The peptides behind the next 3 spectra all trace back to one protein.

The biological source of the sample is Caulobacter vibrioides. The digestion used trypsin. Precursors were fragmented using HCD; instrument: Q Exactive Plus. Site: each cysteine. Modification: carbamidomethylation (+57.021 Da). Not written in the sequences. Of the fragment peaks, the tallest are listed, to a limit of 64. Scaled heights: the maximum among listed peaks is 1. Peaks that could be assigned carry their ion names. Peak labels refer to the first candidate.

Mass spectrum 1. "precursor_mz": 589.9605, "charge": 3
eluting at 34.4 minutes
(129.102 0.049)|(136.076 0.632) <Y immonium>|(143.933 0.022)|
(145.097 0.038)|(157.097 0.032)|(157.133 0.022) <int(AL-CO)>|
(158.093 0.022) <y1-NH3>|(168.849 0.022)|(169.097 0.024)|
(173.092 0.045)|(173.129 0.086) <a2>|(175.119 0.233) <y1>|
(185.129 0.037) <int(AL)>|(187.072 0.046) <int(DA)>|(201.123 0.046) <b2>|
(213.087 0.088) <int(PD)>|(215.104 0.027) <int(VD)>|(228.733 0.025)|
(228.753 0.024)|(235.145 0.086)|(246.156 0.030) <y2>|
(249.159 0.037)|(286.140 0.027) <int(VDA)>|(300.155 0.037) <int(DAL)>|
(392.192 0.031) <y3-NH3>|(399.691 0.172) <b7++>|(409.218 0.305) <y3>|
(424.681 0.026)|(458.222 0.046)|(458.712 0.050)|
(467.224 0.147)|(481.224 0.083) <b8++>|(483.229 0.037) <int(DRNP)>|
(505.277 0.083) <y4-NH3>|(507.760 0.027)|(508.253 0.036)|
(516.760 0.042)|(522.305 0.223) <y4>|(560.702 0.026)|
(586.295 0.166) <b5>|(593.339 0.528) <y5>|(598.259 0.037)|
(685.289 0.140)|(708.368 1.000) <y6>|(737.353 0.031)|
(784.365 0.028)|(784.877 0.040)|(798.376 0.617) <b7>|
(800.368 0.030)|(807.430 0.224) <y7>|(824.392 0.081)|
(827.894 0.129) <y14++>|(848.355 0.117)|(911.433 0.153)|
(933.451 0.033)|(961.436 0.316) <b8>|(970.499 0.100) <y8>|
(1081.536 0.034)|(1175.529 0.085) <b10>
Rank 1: LSDRNPDYVDALYAR, probability 99%

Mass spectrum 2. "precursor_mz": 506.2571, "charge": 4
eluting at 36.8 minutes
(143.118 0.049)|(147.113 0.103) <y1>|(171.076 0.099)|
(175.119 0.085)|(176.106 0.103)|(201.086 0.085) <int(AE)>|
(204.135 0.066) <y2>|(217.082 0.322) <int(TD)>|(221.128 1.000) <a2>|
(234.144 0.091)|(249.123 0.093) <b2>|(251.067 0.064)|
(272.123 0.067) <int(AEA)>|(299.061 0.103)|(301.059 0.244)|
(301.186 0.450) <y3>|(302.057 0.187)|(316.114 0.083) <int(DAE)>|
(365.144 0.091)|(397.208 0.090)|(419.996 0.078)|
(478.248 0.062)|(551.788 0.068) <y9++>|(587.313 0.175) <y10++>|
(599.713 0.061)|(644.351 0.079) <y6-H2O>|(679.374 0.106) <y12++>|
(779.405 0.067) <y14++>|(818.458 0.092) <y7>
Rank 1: TFTDAEALAFHRYPTPGK, probability 99%

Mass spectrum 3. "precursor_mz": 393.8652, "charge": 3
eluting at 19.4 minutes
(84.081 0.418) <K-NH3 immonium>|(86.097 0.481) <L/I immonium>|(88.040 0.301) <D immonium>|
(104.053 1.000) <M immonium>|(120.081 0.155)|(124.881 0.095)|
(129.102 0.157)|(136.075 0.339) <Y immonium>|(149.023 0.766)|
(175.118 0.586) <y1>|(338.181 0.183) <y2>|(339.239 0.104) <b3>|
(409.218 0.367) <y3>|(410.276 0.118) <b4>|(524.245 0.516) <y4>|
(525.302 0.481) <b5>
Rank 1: KPIADMDAYR, probability 99%

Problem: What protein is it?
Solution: NADP-dependent malic enzyme (CCNA_03663, A0A0H3CFK2).

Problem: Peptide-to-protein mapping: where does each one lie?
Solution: TFTDAEALAFHRYPTPGK (13-30), KPIADMDAYR (417-426), LSDRNPDYVDALYAR (511-525).

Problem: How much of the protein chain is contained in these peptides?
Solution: Together they cover 43 out of 766 residues (6%).